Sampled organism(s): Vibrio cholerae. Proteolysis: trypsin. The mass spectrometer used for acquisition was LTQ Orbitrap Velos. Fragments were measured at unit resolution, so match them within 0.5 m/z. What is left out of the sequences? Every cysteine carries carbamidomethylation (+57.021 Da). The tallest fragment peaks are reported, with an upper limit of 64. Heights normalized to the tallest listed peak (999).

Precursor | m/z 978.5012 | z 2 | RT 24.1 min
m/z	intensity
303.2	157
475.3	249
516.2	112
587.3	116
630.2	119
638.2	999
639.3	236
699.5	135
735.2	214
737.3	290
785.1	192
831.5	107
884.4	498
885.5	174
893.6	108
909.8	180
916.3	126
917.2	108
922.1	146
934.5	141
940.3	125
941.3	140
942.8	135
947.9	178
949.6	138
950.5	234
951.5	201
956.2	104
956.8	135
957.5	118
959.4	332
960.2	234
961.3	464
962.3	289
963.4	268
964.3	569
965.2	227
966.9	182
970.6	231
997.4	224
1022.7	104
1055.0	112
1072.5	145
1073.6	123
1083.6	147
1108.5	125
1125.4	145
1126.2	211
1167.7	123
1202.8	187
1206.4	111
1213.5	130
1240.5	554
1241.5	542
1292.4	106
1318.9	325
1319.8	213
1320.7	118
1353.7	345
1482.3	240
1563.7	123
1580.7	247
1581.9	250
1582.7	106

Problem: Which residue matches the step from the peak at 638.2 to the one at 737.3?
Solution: Observed difference: 99.1. Matching residue: valine (V). Residue mass: 99.1.

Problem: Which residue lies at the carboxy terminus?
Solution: K, that is, lysine.

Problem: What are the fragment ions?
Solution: 475.3 y4, 638.2 y5, 639.3 y5 isotope, 737.3 y6, 831.5 b8, 884.4 y7, 885.5 y7 isotope, 922.1 y16 2+, 959.4 b9, 997.4 y8, 1072.5 b10, 1073.6 b10 isotope, 1108.5 y9-NH3, 1240.5 y10, 1241.5 y10 isotope, 1353.7 y11, 1563.7 b14-NH3 or y13-H2O, 1580.7 b14

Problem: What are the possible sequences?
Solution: LSSSEVLDQLFVYVNDK
ID confidence: 99%

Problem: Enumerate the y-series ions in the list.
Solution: y4, y5, y6, y7, y8, y10, y11 and y16.

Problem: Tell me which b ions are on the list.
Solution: b8, b9, b10 and b14.

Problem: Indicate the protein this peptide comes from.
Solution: Serine protease (A0A2P1E041), residues 471 to 487 (shared; other genes: 4).